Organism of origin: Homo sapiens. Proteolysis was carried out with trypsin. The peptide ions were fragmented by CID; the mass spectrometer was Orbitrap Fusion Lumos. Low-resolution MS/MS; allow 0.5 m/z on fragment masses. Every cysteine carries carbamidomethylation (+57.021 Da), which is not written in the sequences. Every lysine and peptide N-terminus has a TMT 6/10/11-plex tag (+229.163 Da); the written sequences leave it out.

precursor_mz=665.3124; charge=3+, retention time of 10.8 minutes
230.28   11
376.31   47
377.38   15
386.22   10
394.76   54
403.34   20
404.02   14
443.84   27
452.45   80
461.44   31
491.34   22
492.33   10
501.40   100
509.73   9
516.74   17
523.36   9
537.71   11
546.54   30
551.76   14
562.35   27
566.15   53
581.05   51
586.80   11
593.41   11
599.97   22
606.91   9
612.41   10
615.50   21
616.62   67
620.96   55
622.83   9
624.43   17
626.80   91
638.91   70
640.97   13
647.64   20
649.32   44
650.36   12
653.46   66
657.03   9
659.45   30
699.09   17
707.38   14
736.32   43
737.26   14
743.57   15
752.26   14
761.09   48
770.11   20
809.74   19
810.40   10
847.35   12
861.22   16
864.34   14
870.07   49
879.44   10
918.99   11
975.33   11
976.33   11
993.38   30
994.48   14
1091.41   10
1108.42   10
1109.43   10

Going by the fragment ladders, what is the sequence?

Precursor m/z 665.3124 at 3+ works out to 1992.915 Da neutral mass.

Reading the y ions from the C-terminus, with water plus a proton (19.018) as the start:
y1 376.31: +357.29 = K(+229.16)
y2 491.34: +115.03 = D
y3 562.35: +71.01 = A
y4 649.32: +86.97 = S
y5 736.32: +87.00 = S
y6 864.34: +128.02 = Q
y7 993.38: +129.04 = E
y8 1108.42: +115.04 = D
Subtract the last y ion from the whole peptide (MH+): 885.50 = an unassigned stretch

Combined: {885.50}DEQSSADK. These steps give only the mass of each gap.

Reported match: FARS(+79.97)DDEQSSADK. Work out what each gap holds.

885.50 = (+229.16)-FARS(+79.97)D (calculated 885.395)
Its calculated mass is 1992.920 Da, and the precursor gives 1992.915.

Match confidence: 0.99
Fragment matches:
y_1 376.31
y_1 M+1 377.38
b_4++ 386.22
b_5-H3PO4++ 394.76
b_5++ 443.84
b_6-H3PO4++ 452.45
y_2 491.34
b_6++ 501.40
b_7-H3PO4++ 516.74
y_3 562.35
b_7++ 566.15
b_8-H3PO4++ 581.05
y_9++ 612.41
b_8-H2O++ 620.96
b_9-H3PO4++ 624.43
y_4 649.32
y_4 M+1 650.36
parent-H2O+++ 659.45
y_5 736.32
y_5 M+1 737.26
b_11++ 752.26
b_12-H3PO4++ 761.09
b_12++ or y_12++ 809.74
y_6 864.34
y_7 993.38
y_7 M+1 994.48
y_8 1108.42